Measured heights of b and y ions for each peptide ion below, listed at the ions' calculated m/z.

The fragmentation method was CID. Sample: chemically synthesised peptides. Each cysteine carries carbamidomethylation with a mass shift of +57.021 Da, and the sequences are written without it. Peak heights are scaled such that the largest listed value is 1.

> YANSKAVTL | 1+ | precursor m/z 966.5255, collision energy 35
349.1506;0.03 b3
436.1827;0.07 b4
531.3501;0.04 y5
564.2776;0.16 b5
618.3821;0.08 y6
635.3148;0.26 b6
732.4250;0.04 y7
734.3832;1.00 b7
835.4308;0.54 b8

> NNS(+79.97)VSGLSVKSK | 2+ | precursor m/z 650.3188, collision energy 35
229.0931;0.10 b2
234.1448;0.13 y2
362.2398;0.19 y3
396.0915;0.09 b3
403.2425;0.02 y8^2+
452.7767;0.04 y9^2+
461.3082;0.14 y4
495.1599;0.05 b4
536.2759;0.26 y10^2+
548.3402;0.59 y5
577.2661;0.03 b11^2+
582.1920;0.05 b5
593.2974;1.00 y11^2+
639.2134;0.01 b6
661.4243;0.06 y6
718.4457;0.28 y7
752.2975;0.03 b7
805.4778;0.96 y8
904.5462;0.62 y9
938.3979;0.05 b9
1066.4929;0.07 b10
1071.5446;0.11 y10
1153.5249;0.03 b11

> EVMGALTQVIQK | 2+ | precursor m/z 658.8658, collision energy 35
229.1183;0.11 b2
275.1714;0.13 y2
358.7187;0.03 y6^2+
360.1588;0.05 b3
388.2554;0.32 y3
417.1802;0.05 b4
450.7793;0.02 y8^2+
479.2900;0.06 y9^2+
487.3239;0.41 y4
488.2173;0.31 b5
544.8102;0.91 y10^2+
594.3445;0.12 y11^2+
601.3014;0.37 b6
615.3824;0.48 y5
702.3491;0.18 b7
716.4301;1.00 y6
829.5142;0.78 y7
830.4077;0.45 b8
900.5513;0.16 y8
929.4761;0.25 b9
957.5728;0.40 y9
1042.5602;0.20 b10
1088.6133;0.23 y10
1170.6188;0.37 b11
1187.6816;0.12 y11

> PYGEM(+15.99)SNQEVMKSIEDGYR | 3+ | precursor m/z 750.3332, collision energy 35
261.1234;0.06 b2
318.1448;0.01 b3
376.6823;0.09 y6^2+
395.2037;0.37 y3
420.1983;0.05 y7^2+
447.1874;0.10 b4
484.2458;0.08 y8^2+
510.2307;0.11 y4
549.7661;0.08 y9^2+
594.2228;0.05 b5
599.3002;0.11 y10^2+
639.2733;0.16 y5
663.8215;0.09 y11^2+
681.2549;0.05 b6
705.8051;0.13 b12^2+
784.8723;0.07 y13^2+
795.2978;0.02 b7
805.8631;0.02 b14^2+
828.3883;0.14 y14^2+
839.3893;0.45 y7
870.3844;0.17 b15^2+
901.9060;0.25 y15^2+
923.3564;0.05 b8
927.8979;0.21 b16^2+
956.4086;0.04 b17^2+
966.4273;0.08 y16^2+
967.4843;0.14 y8
994.9380;1.00 y17^2+
1037.9403;0.10 b18^2+
1052.3989;0.08 b9
1076.4697;0.25 y18^2+
1098.5248;0.10 y9
1151.4674;0.08 b10
1197.5933;0.05 y10
1282.5078;0.05 b11
1326.6359;0.02 y11

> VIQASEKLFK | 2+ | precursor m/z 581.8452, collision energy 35
213.1598;0.18 b2
294.1812;0.12 y2
341.2183;0.23 b3
378.7162;0.03 b7^2+
407.2653;0.12 y3
411.7396;0.01 y7^2+
412.2554;0.08 b4
475.7689;1.00 y8^2+
499.2875;0.03 b5
508.7924;0.03 b9^2+
532.3110;0.51 y9^2+
535.3602;0.22 y4
628.3301;0.05 b6
664.4028;0.12 y5
751.4349;0.51 y6
756.4250;0.04 b7
822.4720;0.88 y7
869.5091;0.20 b8
950.5306;0.86 y8
1016.5775;0.23 b9
1063.6146;0.01 y9

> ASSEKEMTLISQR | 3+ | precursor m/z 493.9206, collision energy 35
159.0764;0.05 b2
175.1190;0.02 y1
252.1505;0.17 y4^2+
303.1775;0.12 y2
308.6925;0.15 y5^2+
359.2163;0.06 y6^2+
375.1510;0.01 b4
382.1682;0.01 b7^2+
390.2096;1.00 y3
424.7366;0.02 y7^2+
432.6920;0.13 b8^2+
503.2460;0.96 b5
545.7761;0.76 b10^2+
553.3054;0.02 y9^2+
589.2921;0.16 b11^2+
616.3777;0.16 y5
617.8267;0.07 y10^2+
632.2886;0.02 b6
653.3214;0.05 b12^2+
661.3427;0.46 y11^2+
704.8586;0.04 y12^2+
717.4254;0.04 y6
763.3291;0.06 b7
864.3768;0.18 b8
977.4608;0.23 b9

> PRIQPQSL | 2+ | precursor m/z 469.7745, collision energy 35
219.1339;0.18 y2
254.1611;0.05 b2
347.1925;0.04 y3
360.7112;0.19 b6^2+
367.2452;0.04 b3
404.2272;0.63 b7^2+
444.2453;0.79 y4
495.3038;1.00 b4
572.3038;0.02 y5
592.3566;0.02 b5
685.3879;0.03 y6
720.4152;0.38 b6
807.4471;0.05 b7

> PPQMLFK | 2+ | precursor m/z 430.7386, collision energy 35
147.1128;0.13 y1
195.1128;0.03 b2
294.1812;0.14 y2
323.1714;0.06 b3
333.6858;0.01 y5^2+
382.2122;1.00 y6^2+
407.2653;0.03 y3
454.2119;0.09 b4
538.3058;0.05 y4
567.2960;0.28 b5
666.3643;0.14 y5
714.3643;0.51 b6
763.4171;0.93 y6

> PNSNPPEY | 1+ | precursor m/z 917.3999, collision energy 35
408.1765;0.07 y3
413.1779;0.03 b4
505.2293;1.00 y4
510.2307;0.03 b5
619.2722;0.05 y5
706.3043;0.02 y6
736.3260;0.11 b7

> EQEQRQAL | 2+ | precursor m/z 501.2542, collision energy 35
203.1390;0.23 y2
258.1085;0.23 b2
331.1976;0.17 y3
336.1590;0.23 b5^2+
372.7036;0.11 y6^2+
387.1510;0.06 b3
400.1883;0.09 b6^2+
435.7068;1.00 b7^2+
436.7329;0.63 y7^2+
487.2987;0.54 y4
615.3573;0.29 y5
671.3107;0.11 b5
744.3999;0.31 y6
799.3693;0.09 b6
870.4064;0.03 b7
872.4584;0.86 y7

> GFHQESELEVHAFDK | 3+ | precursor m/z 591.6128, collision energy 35
262.1397;0.06 y2
309.1557;0.17 y5^2+
342.1561;0.19 b3
343.6483;0.06 b6^2+
358.6899;0.39 y6^2+
408.1696;0.03 b7^2+
409.2082;0.14 y3
423.2112;0.08 y7^2+
464.7116;0.11 b8^2+
470.2146;0.11 b4
480.2453;1.00 y4
529.2329;0.14 b9^2+
578.7671;0.06 b10^2+
599.2573;0.17 b5
617.3042;0.64 y5
647.2966;0.17 b11^2+
652.3119;0.25 y11^2+
682.8151;0.14 b12^2+
686.2892;0.06 b6
716.3726;0.89 y6
756.3493;0.08 b13^2+
784.8706;0.50 y13^2+
813.8628;0.94 b14^2+
815.3318;0.61 b7
845.4152;0.36 y7
928.4159;0.14 b8
958.4993;0.11 y8
1057.4585;0.25 b9
1156.5270;0.14 b10

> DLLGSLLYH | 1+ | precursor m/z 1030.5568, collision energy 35
319.1401;0.19 y2
342.2024;0.08 b3
399.2238;0.13 b4
432.2242;0.27 y3
486.2558;0.13 b5
545.3082;0.13 y4
599.3399;0.43 b6
632.3402;0.13 y5
689.3617;0.37 y6
712.4240;0.95 b7
802.4457;0.30 y7
875.4873;1.00 b8
915.5298;0.42 y8

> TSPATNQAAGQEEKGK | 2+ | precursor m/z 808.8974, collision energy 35
332.2292;0.02 y3
461.2718;0.02 y4
572.2675;0.01 b6
590.3144;0.02 y5
630.8126;0.05 y12^2+
666.3311;0.01 y13^2+
700.3260;0.01 b7
707.3339;0.04 b14^2+
714.8575;1.00 y14^2+
718.3730;0.02 y6
758.3735;0.04 y15^2+
771.3632;0.01 b8
775.3945;0.09 y7
846.4316;0.09 y8
917.4687;0.08 y9
1027.4803;0.01 b11
1045.5272;0.03 y10
1156.5229;0.01 b12
1159.5702;0.06 y11
1260.6179;0.04 y12
1285.5656;0.02 b13
1331.6550;0.01 y13
1413.6605;0.02 b14
1428.7078;0.01 y14